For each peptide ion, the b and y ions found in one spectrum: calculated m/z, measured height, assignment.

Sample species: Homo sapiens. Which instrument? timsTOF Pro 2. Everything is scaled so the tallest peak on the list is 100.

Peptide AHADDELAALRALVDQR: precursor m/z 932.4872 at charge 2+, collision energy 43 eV
• 303.178(100) y2
• 701.394(100) y6
• 639.237(93) b6
• 510.194(72) b5
• 752.321(45) b7
• 1163.580(18) b11
• 1561.797(18) b15
• 1689.855(18) b16

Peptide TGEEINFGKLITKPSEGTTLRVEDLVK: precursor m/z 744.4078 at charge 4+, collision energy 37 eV
• 417.162(100) b4
• 601.824(83) b11++
• 901.470(80) b17++
• 886.991(66) y16++
• 772.420(65) y14++
• 530.246(64) b5
• 359.265(58) y3
• 603.335(55) y5
• 545.282(52) b10++
• 1359.748(50) y12
• 1202.642(36) b11
• 971.588(16) y8
• 288.119(12) b3
• 791.357(12) b7
• 943.533(12) y17++
• 1308.679(12) b24++

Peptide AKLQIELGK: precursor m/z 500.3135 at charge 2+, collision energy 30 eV
• 313.223(100) b3
• 800.488(93) y7
• 317.218(67) y3
• 554.366(65) b5
• 446.261(59) y4
• 559.345(51) y5
• 687.404(46) y6
• 200.139(38) b2
• 683.409(27) b6
• 796.493(10) b7
• 928.583(9) y8

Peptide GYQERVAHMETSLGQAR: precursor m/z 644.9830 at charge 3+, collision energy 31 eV
• 732.400(100) y7
• 471.233(83) b8++
• 631.352(82) y6
• 431.236(78) y4
• 651.798(62) b11++
• 804.400(51) b7
• 402.704(47) b7++
• 861.442(42) y8
• 496.745(40) y9++
• 601.275(40) b10++
• 792.899(40) y14++
• 992.483(38) y9
• 634.294(37) b5
• 544.320(33) y5
• 246.156(22) y2
• 733.363(21) b6
• 536.753(20) b9++
• 941.459(15) b8
• 565.275(7) y10++

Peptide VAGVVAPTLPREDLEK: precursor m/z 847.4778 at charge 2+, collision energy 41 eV
• 1268.684(100) y11
• 1197.647(91) y10
• 426.271(70) b5
• 389.239(65) y3
• 327.203(48) b4
• 497.308(39) b6
• 1523.843(39) y14
• 1367.753(22) y12
• 886.463(19) y7

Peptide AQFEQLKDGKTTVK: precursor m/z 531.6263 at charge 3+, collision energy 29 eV
• 697.388(100) y12++
• 748.420(76) y7
• 200.103(73) b2
• 761.417(63) y13++
• 989.599(59) y9
• 623.854(54) y11++
• 876.515(48) y8
• 633.393(42) y6
• 438.761(34) y8++
• 347.229(29) y3
• 576.372(25) y5
• 448.277(13) y4

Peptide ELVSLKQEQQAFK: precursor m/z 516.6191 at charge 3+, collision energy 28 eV
• 621.336(100) y5
• 294.181(93) y2
• 365.218(90) y3
• 750.378(90) y6
• 503.769(84) y8++
• 603.828(84) y10++
• 493.277(82) y4
• 878.437(66) y7
• 560.311(36) y9++
• 1006.532(34) y8
• 653.362(20) y11++
• 592.320(16) b10++
• 927.515(16) b8

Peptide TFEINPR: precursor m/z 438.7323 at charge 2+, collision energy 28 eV
• 628.341(100) y5
• 499.299(70) y4
• 249.123(13) b2
• 775.410(12) y6
• 386.215(11) y3
• 272.172(6) y2
• 491.250(4) b4

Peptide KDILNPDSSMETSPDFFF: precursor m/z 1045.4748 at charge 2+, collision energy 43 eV
• 313.155(100) y2
• 759.335(92) y6
• 584.340(76) b5
• 1331.615(73) b12
• 1230.567(64) b11
• 1506.609(62) y13
• 860.383(53) y7
• 796.420(50) b7
• 883.452(50) b8
• 681.393(47) b6
• 460.223(41) y3
• 1409.557(41) y12
• 470.297(35) b4
• 672.303(33) y5
• 357.213(15) b3
• 970.484(15) b9
• 1418.647(15) b13

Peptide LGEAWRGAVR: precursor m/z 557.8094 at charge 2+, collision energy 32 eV
• 402.246(100) y4
• 300.155(52) b3
• 744.426(34) y6
• 940.500(34) b9
• 713.373(32) b6
• 841.432(25) b8
• 558.347(24) y5
• 1001.528(20) y9
• 371.193(17) b4
• 770.394(14) b7
• 345.224(10) y3
• 557.272(9) b5
• 274.187(9) y2
• 944.506(9) y8
• 815.464(8) y7